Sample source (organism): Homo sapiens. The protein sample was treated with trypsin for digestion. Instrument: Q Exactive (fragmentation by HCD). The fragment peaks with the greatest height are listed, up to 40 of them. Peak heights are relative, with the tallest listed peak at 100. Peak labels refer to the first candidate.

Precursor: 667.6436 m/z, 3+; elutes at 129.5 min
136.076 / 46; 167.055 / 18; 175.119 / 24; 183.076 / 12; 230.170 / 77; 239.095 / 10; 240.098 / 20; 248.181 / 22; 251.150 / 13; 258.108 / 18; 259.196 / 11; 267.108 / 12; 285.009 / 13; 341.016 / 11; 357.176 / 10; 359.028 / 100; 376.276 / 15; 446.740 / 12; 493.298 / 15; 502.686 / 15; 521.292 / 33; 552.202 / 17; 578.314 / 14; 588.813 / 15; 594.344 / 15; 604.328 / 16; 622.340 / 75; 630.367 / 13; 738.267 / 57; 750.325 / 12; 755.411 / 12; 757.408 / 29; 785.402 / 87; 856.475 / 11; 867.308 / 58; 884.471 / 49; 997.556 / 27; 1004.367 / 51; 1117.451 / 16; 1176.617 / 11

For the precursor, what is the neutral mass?
1999.909 Da [(m/z − 1.00728) × 3].

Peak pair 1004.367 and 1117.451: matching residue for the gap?
Taking the difference yields 113.084, in agreement with leucine or isoleucine (L/I), residue mass 113.084.

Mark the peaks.
mz,ion
136.08,immonium Y
175.12,y1+
230.17,intact tag
251.15,int(LH)
267.11,int(HE)
493.30,a3+
502.69,y8++
521.29,b3+
552.20,y4+
594.34,a4+
604.33,b4-H2O+
622.34,b4+
738.27,y6+
757.41,a5+
785.40,b5+
856.48,a6+
867.31,y7+
884.47,b6+
997.56,b7+
1004.37,y8+
1117.45,y9+

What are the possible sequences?
[TMT6plex]-SGFTYVLHEGEC[Carbamidomethyl]C[Carbamidomethyl]GR
Chance of being right: 0.99

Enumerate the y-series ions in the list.
y1, y4, y6, y7, y8 and y9.

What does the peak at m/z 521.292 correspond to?
The ion b3+ gives the peak at m/z 521.292; it corresponds to the first 3 residues (SGF), charge 1+.